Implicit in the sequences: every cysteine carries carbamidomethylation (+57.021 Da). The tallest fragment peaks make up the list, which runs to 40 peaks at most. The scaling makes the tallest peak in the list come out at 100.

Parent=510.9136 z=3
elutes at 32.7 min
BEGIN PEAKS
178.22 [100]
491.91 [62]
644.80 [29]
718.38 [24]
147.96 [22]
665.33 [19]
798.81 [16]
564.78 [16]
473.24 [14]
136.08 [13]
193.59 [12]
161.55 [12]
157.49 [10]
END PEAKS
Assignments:
718.38: y7
564.78: y10^2 +CIH
644.80: y11^2 +C
Candidates, best first: {"K[GG]CCIHGSGLQTR": "probable"}
Modifications: a diglycine remnant of ubiquitin on K1
Formula: C60H103N23O20S2
Calculated monoisotopic mass: 1529.7191 Da
Precursor mass error: -0.1 ppm
Share of listed intensity explained: 20%
Backbone bonds with an ion: 3 of 11
Organism: Homo sapiens
Observed mass: 1529.719 Da

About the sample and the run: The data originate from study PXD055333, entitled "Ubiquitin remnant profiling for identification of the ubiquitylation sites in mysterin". Organism: Homo sapiens. Sample conditions: strain: HEK293T; material: cells; genotype: mysterin ATPase mutant (K2426A/K2775A) overexpression; extract: K-ε-GG ubiquitin remnant peptide enrichment. Digestion: trypsin. Precursors were fragmented using HCD; instrument: Orbitrap Fusion Lumos.